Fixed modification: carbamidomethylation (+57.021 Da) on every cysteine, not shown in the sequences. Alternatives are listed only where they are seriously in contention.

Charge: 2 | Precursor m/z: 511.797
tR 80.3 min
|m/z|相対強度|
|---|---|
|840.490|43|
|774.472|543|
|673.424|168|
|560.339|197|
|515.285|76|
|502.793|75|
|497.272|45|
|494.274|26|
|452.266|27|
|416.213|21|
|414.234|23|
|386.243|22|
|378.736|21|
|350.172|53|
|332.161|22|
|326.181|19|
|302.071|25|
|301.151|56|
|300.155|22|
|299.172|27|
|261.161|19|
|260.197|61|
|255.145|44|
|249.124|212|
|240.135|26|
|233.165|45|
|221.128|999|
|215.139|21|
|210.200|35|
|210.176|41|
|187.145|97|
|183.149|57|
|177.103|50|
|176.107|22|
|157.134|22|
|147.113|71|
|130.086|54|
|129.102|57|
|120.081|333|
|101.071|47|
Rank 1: TFTISNVIK
Chance of being right: 0.99
PTMs: none | Chemical formula: C47H79N11O14 | Explained intensity: 81% | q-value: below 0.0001 | Protein: UvrABC system protein B (uvrB, A0A3Q8CJX6) | Location: 51-59 | Order not fixed by the main ion series: T1-F2, S5-V7
Ions assigned:
120.08 imm. F
129.10 y1-H2O
130.09 y1-NH3
147.11 y1
187.15 int TI-CO
215.14 int TI
221.13 a2
249.12 b2
260.20 y2
301.15 int SNV
332.16 b3-H2O
350.17 b3
378.74 y7-H2O(2+)
414.23 int ISNV
416.21 int TISN
452.27 y8-H2O(2+)
502.79 precursor-H2O(2+)
560.34 y5
673.42 y6
774.47 y7

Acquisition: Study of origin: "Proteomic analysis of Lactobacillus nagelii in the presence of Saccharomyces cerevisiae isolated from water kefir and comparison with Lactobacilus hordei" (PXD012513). Cultures TCA-precipitated, acetone washed, urea lysis with glass-bead disruption, DTT reduction, chloroacetamide alkylation, trypsin digestion, C18 desalting; nanoLC C18 120 min gradient on Q Exactive HF, data-dependent HCD, label-free. Sample details: organism: Liquorilactobacillus hordei; strain: TMW 1.1822; material: whole culture cells; treatment: none (single culture); time: 10 hour; medium: water kefir medium. Peptides were generated by digestion with trypsin. Fragment spectra were generated by HCD and measured on Q Exactive HF.